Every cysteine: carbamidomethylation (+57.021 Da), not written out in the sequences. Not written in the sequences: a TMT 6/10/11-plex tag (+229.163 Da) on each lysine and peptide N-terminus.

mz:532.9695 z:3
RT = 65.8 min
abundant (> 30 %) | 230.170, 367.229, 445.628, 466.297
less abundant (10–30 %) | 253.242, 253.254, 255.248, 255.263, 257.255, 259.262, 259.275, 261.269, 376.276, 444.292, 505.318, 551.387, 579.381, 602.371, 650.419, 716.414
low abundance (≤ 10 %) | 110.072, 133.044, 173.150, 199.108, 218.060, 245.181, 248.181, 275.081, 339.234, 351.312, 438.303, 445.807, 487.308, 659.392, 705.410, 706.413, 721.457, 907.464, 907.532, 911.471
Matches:
* HVIAACGGPEK [confident, 99%]
Chemical formula: C64[13C]8H119N17[15N]2O19S | Calculated monoisotopic mass: 1595.8859 Da | Error: +0.5 ppm | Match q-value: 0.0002 | Protein: NADPH2:quinone reductase (MGAL_10B038593, A0A8B6F1K9) | Location: 187-197 | Precursor neutral mass: 1595.887 Da
Peak annotations: {"b2": 466.297, "b1": 367.229, "intact tag": 230.170, "y3": 602.371, "b4": 650.419, "b3": 579.381, "y1": 376.276, "y2": 505.318, "a3": 551.387, "y5": 716.414, "immonium C(cam)": 133.044, "y4": 659.392, "b5": 721.457, "a2": 438.303, "a1": 339.234, "y2-H2O": 487.308, "immonium H": 110.072, "int CGG": 275.081, "int CG": 218.060}

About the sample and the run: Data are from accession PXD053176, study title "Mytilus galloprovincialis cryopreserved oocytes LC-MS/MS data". This one is from Mytilus galloprovincialis. Conditions of this sample: material: oocytes; multiplexed conditions: seawater control, DMSO 1.5 M, ethylene glycol 1.5 M, each cryoprotectant with flash freezing or monitored slow freezing; fraction: 5. Protein cleavage by trypsin. Analysis was carried out on LTQ Orbitrap Elite.